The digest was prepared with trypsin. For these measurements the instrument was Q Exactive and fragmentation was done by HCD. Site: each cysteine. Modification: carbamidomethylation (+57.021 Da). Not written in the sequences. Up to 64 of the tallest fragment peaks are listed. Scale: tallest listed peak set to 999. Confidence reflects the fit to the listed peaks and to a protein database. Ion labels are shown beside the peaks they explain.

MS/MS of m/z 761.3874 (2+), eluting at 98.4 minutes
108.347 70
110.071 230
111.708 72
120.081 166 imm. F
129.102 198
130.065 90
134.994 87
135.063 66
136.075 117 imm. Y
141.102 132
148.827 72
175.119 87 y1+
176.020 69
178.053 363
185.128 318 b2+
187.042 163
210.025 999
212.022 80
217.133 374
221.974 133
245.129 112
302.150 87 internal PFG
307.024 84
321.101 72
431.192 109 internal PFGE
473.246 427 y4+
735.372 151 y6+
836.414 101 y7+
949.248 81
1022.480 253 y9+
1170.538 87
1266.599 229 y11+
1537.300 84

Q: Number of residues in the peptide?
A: Length: 14 residues.

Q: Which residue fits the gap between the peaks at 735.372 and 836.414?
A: Measured gap 101.042 versus residue mass 101.048: a match to threonine (T).

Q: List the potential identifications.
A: IAAPFGETYVPSNR - 0.99

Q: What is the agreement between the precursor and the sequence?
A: We calculate m/z 761.3884, so the error is -1.4 ppm.

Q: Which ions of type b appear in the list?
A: b2.

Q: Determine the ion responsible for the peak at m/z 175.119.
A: At m/z 175.119: y1+, corresponding to the last residue (R), charge 1+.

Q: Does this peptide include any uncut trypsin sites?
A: Zero missed sites.